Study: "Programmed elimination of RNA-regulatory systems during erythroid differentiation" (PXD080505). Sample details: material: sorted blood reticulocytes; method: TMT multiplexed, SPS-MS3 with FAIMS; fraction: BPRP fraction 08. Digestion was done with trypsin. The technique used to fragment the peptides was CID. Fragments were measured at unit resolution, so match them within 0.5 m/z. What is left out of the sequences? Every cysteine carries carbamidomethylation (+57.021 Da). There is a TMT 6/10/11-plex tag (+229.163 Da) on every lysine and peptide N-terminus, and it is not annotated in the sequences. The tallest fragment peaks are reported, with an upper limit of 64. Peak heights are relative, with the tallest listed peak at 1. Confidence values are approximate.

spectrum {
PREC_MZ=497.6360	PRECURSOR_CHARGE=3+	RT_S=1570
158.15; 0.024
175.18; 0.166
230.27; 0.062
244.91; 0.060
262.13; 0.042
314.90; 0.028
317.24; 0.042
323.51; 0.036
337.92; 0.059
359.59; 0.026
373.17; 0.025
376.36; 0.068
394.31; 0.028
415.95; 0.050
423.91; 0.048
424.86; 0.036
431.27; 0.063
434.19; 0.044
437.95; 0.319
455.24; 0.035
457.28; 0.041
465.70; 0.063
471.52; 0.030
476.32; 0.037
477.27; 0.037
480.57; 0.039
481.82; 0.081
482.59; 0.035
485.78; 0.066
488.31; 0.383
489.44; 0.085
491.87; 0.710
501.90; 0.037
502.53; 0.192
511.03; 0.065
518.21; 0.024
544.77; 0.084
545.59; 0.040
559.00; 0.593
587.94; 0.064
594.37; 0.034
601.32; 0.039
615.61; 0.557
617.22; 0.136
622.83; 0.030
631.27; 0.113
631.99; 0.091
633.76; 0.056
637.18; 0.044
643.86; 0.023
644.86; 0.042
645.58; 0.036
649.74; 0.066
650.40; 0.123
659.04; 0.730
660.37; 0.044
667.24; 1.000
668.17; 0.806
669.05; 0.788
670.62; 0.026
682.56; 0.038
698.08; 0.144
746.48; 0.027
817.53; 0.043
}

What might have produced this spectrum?
SKAEELLSR (prob. 99%)

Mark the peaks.
659.04 b(8)++, 491.87 precursor-H2O+++, 559.00 b(6)++, 615.61 b(7)++, 488.31 y(4), 437.95 b(4)++, 502.53 b(5)++, 175.18 y(1), 617.22 y(5), 489.44 y(4) iso1, 587.94 y(8)++, 817.53 y(7), 262.13 y(2), 317.24 b(1), 746.48 y(6)

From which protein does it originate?
Phosphatidylinositol 3,4,5-trisphosphate 5-phosphatase 1 (INPP5D, Q92835, Homo sapiens), residues 13 to 21; the same sequence is also encoded elsewhere (other genes: 2).